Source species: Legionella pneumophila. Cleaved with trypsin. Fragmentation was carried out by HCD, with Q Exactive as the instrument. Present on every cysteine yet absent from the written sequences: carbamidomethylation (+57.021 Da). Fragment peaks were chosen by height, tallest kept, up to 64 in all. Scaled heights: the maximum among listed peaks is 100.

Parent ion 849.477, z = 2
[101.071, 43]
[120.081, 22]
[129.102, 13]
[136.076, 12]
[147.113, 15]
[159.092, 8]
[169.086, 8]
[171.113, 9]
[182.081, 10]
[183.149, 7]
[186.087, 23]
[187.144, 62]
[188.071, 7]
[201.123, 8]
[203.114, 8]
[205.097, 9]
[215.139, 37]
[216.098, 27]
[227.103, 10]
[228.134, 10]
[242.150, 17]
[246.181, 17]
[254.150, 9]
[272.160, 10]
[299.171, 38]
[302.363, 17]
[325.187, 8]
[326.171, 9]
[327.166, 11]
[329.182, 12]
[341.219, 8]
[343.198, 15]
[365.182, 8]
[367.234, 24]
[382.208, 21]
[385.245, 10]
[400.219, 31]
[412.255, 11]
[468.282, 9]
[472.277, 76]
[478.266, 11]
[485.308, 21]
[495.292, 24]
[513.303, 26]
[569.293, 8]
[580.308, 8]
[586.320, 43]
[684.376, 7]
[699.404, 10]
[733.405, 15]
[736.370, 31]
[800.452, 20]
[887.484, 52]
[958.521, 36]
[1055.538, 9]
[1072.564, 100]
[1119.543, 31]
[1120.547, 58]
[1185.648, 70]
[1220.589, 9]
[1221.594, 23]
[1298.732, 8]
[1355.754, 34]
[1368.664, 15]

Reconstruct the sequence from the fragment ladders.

Precursor record: m/z 849.477 | charge 2+ | neutral mass 1696.939 Da.

Stepping through the y ions from the C-terminus, beginning from water plus a proton (19.018):
y1 147.113: +128.095 = K
y2 246.181: +99.068 = V
y4 472.277: +226.096 = a gap (could be E + P, in either order)
y5 586.320: +114.043 = N
y6 699.404: +113.084 = L/I
y7 800.452: +101.048 = T
y8 887.484: +87.032 = S
y9 958.521: +71.037 = A
y10 1072.564: +114.043 = N
y11 1185.648: +113.084 = L/I
y12 1298.732: +113.084 = L/I
y13 1355.754: +57.022 = G
Mass difference, last y ion to MH+: 342.19 = a gap (could be R + W, in either order)

The b ladder begins at 1.007 (a proton) and is read from the N-terminus:
b2 215.139: +214.132 = a gap (could be L/I + T, in either order)
b3 343.198: +128.059 = Q
b4 400.219: +57.021 = G
b5 513.303: +113.084 = L/I

Sequence with mass gaps: <214.132>QGLLNASTLN<226.096>VK. Mass does not tell L from I, so L stands for either.

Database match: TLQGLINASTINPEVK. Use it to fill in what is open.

214.132 = TL (calculated 214.132)
226.096 = PE (calculated 226.095)
Total: 1696.936 Da calculated, 1696.939 Da from the precursor.

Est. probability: 0.99
Fragment matches: y1 +K = 147.113, y2 +V = 246.181, y4 +PE = 472.277, y5 +N = 586.320, y6 +I = 699.404, y7 +T = 800.452, y8 +S = 887.484, y9 +A = 958.521, y10 +N = 1072.564, y11 +I = 1185.648, y12 +L = 1298.732, y13 +G = 1355.754, b2 +TL = 215.139, b3 +Q = 343.198, b4 +G = 400.219, b5 +L = 513.303, y1-H2O = 129.102, y5-NH3 = 569.293, y10-NH3 = 1055.538, y14-H2O^2+ = 733.405, b3-H2O = 325.187, b3-NH3 = 326.171, b4-H2O = 382.208, b5-H2O = 495.292, a2 = 187.144, a5 = 485.308, internal GL = 171.113, internal QG = 186.087, internal PE = 227.103, internal IN = 228.134, internal LQ = 242.150, internal LQG = 299.171, internal TIN = 329.182, internal LIN = 341.219, internal LQGL = 412.255, imm Q = 101.071